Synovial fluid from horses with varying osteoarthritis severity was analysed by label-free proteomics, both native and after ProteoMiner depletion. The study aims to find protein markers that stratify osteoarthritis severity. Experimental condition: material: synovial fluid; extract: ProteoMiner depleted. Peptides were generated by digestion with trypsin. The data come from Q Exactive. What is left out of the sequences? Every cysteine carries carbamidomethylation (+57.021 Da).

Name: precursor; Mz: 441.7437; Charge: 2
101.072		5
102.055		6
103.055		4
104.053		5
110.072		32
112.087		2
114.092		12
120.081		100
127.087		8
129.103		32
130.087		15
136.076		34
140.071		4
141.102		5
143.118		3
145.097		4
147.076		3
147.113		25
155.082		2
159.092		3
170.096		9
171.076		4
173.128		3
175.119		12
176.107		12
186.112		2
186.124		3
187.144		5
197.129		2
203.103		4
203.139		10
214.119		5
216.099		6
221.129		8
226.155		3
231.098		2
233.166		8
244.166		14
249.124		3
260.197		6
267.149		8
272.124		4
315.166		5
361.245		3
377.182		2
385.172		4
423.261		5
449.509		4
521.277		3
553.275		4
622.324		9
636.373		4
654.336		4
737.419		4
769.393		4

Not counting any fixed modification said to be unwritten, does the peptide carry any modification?
None to report.

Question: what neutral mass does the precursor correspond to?
It is 881.473 Da, since (m/z − 1.00728) × 2 gives that value.

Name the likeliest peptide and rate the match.
- LFTCTIK [confident]

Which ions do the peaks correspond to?
m/z 120.081: imm F
m/z 129.103: y(1)-H2O
m/z 147.113: y(1)
m/z 130.087: y(1)-NH3
m/z 622.324: y(5)
m/z 233.166: a(2)
m/z 260.197: y(2)
m/z 769.393: y(6)
m/z 361.245: y(3)
m/z 521.277: y(4)

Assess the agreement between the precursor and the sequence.
m/z calculated: 441.7413. Resulting error: +5.4 ppm.